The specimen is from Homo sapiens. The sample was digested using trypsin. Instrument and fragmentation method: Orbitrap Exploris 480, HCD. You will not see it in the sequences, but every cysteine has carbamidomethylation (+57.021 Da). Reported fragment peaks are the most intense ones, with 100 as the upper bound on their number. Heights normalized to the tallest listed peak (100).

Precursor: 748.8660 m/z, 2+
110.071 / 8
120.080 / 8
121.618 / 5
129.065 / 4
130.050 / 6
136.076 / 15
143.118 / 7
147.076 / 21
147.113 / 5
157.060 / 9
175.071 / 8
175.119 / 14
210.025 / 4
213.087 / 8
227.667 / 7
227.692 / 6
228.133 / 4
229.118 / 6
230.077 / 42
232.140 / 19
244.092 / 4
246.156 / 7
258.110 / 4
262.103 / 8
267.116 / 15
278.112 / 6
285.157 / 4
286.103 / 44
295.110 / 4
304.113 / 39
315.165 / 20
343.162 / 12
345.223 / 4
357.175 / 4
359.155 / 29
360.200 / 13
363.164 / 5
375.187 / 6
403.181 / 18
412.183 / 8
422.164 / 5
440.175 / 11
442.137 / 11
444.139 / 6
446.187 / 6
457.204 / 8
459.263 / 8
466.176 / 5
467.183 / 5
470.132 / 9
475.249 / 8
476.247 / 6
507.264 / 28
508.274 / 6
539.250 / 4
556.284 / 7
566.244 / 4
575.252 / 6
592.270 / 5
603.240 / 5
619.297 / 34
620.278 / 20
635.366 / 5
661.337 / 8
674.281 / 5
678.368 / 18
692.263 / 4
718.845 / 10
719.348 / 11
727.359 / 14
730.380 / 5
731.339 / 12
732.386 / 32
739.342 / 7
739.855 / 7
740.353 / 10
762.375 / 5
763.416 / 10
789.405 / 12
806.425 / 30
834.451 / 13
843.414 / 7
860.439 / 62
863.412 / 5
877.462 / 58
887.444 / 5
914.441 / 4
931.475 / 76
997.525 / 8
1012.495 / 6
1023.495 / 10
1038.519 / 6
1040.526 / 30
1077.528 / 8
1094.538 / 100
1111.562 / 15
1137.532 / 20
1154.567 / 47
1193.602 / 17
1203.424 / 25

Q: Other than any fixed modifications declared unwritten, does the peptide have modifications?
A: No modification to report.

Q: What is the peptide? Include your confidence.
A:
1. SSEVYAQLCNVAR	0.99

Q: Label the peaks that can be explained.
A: {"1094.538": "y9", "931.475": "y8", "860.439": "y7", "286.103": "b3-H2O", "304.113": "b3", "619.297": "y5", "732.386": "y6", "147.076": "a2", "403.181": "b4", "1193.602": "y10", "136.076": "imm Y", "175.119": "y1", "740.353": "parent-NH3²⁺", "157.060": "b2-H2O", "175.071": "b2", "459.263": "y4", "843.414": "y7-NH3", "246.156": "y2", "739.855": "parent-H2O²⁺", "375.187": "a4", "476.247": "int YAQL", "363.164": "int YAQ", "566.244": "b5", "914.441": "y8-NH3", "345.223": "y3", "285.157": "int NVA"}

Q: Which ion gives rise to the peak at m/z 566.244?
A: m/z 566.244 is identified as b5, representing the first 5 residues (SSEVY), charge 1+.